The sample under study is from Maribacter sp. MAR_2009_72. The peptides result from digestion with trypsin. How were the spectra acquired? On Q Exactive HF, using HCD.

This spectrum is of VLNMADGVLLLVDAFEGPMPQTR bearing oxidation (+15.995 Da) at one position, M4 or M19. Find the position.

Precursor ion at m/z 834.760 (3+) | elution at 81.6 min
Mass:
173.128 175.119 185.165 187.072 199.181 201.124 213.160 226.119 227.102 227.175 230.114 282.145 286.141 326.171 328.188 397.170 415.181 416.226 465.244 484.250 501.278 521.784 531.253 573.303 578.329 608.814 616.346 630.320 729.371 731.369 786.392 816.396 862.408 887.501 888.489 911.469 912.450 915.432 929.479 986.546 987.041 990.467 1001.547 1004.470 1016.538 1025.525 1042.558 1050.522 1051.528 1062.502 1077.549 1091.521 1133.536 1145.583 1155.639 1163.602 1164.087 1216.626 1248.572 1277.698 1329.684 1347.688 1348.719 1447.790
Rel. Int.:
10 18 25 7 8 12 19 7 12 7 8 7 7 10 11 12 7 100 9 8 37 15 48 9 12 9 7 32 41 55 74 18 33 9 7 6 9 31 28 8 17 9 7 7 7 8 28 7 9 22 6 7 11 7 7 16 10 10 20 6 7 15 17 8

y6 at 729.371, y8 at 915.432 and b9 at 929.479 will fit M4 but will not fit M19. The modification sits at M4, so the peptide is VLNM(+15.99)ADGVLLLVDAFEGPMPQTR.

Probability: 99%
Fragment annotation:
mz,ion
175.12,y1
501.28,y4
729.37,y6
786.39,y7
915.43,y8
1062.50,y9
1133.54,y10
1248.57,y11
213.16,b2
816.40,b8
929.48,b9
1042.56,b10
1155.64,b11
484.25,y4-NH3
911.47,b9-H2O
912.45,b9-NH3
1025.53,b10-NH3
185.17,a2
286.14,int. VDA
328.19,int. LVD